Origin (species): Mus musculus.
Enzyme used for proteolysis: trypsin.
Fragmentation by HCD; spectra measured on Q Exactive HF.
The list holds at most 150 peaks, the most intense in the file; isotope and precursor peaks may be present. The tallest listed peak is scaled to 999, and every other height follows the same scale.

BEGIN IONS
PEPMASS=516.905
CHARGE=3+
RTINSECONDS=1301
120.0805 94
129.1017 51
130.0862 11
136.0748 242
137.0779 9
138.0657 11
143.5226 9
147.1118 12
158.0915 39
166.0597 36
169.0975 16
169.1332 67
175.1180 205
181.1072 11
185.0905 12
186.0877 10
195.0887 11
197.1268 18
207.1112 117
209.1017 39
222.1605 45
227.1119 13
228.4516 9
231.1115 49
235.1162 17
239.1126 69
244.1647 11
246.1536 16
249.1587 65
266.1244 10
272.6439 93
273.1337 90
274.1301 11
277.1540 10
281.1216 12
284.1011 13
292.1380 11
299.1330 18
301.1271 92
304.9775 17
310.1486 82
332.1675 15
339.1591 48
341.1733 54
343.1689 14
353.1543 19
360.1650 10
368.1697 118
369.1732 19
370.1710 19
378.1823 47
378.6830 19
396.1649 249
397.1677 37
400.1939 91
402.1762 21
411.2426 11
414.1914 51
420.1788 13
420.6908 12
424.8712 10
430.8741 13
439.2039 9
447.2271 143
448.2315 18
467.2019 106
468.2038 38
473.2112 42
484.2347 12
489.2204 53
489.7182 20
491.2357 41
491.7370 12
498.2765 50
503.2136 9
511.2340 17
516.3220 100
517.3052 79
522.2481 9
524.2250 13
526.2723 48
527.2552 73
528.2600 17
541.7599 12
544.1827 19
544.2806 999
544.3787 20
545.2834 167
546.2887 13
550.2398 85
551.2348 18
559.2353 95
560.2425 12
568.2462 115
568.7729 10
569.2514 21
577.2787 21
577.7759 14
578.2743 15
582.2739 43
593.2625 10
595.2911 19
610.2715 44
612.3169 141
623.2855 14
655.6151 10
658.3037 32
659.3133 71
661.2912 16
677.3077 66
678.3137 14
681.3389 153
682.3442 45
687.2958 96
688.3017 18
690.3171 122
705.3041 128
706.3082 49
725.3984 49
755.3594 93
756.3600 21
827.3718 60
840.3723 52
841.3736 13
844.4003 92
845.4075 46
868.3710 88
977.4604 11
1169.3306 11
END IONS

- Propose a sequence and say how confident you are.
  [Gln->pyro-Glu]-QFHATHYHPSNAR [near certain]

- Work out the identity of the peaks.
  y5	544.2806
b3	396.1649
imm(Y)	136.0748
y1	175.1180
y5+i	545.2834
y6	681.3389
y4	447.2271
b6	705.3041
a3	368.1697
b5	568.2462
b4	467.2019
b6-H2O	687.2958
imm(F)	120.0805
y5^2	272.6439
y7	844.4003
internal HY	301.1271
internal HY-CO	273.1337
b7	868.3710
b5-H2O	550.2398
internal HAT	310.1486
y5-NH3	527.2552
internal TH	239.1126
a6	677.3077
y7-NH3	827.3718
y6^2	341.1733
a7	840.3723
y7-NH3^2	414.1914
b6+i	706.3082
a2	231.1115
y5-H2O	526.2723
y7+i	845.4075
y6+i	682.3442
internal ATHY	473.2112
y8^2	491.2357
internal HA	209.1017
y1-NH3	158.0915
b4+i	468.2038
b3+i	397.1677
b5+i	569.2514
internal THY	402.1762
y10^2	577.2787
a3+i	369.1732
internal PSNA	370.1710
b6^2	353.1543
b6-H2O+i	688.3017
internal PSN	299.1330
y4+i	448.2315
y5-NH3+i	528.2600
internal HP	235.1162
prec-NH3^3	511.2340
y2	246.1536
y10^2+2i	578.2743
y6-H2O^2	332.1675
y3-NH3	343.1689
y10^2+i	577.7759
a6+i	678.3137
y11^3	430.8741
a7+i	841.3736
y5+2i	546.2887
internal PS	185.0905
y9^2	541.7599
y8^2+i	491.7370
internal PSN-H2O	281.1216
internal HA-CO	181.1072
internal HAT-H2O	292.1380
internal NA	186.0877
a4	439.2039
b8^2	503.2136
imm(Y)+i	137.0779